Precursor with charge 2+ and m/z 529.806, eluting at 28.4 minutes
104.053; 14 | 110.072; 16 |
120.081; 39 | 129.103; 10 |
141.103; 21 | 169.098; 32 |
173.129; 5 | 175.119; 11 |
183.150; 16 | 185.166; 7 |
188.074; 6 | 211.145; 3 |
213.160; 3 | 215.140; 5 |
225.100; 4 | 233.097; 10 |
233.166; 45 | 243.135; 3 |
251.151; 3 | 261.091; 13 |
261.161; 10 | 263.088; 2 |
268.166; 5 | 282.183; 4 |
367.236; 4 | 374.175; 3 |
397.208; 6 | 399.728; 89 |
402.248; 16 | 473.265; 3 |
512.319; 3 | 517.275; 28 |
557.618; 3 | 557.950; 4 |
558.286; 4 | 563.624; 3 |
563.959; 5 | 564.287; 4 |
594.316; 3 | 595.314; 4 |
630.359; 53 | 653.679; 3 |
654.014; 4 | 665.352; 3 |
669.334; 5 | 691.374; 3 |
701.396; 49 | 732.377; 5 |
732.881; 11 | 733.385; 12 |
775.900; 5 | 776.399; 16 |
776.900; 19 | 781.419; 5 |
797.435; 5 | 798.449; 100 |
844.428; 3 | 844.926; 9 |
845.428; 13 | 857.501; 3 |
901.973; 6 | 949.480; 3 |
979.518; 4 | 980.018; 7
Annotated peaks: 175.119 y1 +R; 402.248 y3 +VQ; 517.275 y4 +D; 630.359 y5 +I; 701.396 y6 +A; 798.449 y7 +P; 399.728 y7++; 473.265 y8++ +F; 261.161 b2 +LF; 781.419 y7-NH3; 233.166 a2; 141.103 int. PA-CO; 169.098 int. PA; 282.183 int. PAI; 397.208 int. PAID; 120.081 Imm-F
Sequence: LFPAIDVQR
Estimated probability: 0.99
Next best: n/a
Calculated mass: 1057.5920 Da | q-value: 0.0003 | Precursor neutral mass: 1057.597 Da | Residues the ladder does not order: V7-Q8

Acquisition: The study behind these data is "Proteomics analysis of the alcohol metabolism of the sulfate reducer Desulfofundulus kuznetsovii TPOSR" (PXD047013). The sample derives from Desulfofundulus sp. TPOSR. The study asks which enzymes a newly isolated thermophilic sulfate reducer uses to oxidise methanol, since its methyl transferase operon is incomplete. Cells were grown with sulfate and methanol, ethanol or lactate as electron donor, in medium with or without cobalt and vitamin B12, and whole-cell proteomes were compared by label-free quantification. Proteolysis: trypsin. Data were collected with HCD fragmentation on Orbitrap Exploris 480.